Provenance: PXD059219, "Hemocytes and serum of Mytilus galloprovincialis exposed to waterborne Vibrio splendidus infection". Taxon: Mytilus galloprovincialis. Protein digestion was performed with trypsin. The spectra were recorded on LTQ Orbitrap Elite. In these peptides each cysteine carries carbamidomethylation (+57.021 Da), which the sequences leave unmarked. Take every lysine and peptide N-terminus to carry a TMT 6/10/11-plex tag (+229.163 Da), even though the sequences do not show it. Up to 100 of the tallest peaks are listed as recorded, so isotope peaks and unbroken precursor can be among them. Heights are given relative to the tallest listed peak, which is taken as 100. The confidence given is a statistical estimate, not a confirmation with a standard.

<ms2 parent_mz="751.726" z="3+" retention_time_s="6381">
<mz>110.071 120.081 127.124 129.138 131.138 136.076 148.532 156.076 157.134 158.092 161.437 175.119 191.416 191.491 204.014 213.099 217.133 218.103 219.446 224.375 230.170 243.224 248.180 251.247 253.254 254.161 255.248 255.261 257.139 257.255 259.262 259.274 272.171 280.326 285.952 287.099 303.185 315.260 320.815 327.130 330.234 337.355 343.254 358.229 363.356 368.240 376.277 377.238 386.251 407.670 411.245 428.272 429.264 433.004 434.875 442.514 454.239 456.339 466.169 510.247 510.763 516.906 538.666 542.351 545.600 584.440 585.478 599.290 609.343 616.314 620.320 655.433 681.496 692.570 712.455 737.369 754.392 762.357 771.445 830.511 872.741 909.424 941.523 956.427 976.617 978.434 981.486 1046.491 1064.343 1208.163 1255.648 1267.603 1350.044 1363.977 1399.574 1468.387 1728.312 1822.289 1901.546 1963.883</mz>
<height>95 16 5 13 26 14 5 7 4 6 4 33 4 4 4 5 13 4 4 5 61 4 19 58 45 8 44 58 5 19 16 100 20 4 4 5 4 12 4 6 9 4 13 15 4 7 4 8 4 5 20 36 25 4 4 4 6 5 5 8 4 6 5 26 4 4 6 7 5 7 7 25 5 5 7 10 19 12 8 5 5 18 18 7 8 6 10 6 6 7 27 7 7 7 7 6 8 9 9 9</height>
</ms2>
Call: QALLGGGDAQDPFPNDPRR
Confidence: 98%
Modified residues: only the fixed ones; Formula: C94[13C]4H154N29[15N]O31; Monoisotopic mass: 2252.1501 Da; Intensity explained: 32%; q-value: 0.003; Neutral mass: 2252.156 Da; Order not shown by the fragments: G6-D8, A9-D11, P12-F13, P14-D16, P17-R18
Explained peaks:
120.081: immonium F
127.124: reporter
129.138: reporter
131.138: reporter
158.092: y1-17
175.119: y1
230.170: cleaved tag
287.099: int. GGGD
327.130: int. PND
330.234: a1
358.229: b1
411.245: y3-17
428.272: y3
429.264: b2
542.351: b3
655.433: b4
712.455: b5
737.369: y6-17
754.392: y6
762.357: y14-18(2+)
941.523: b8
981.486: y8-17
1255.648: b11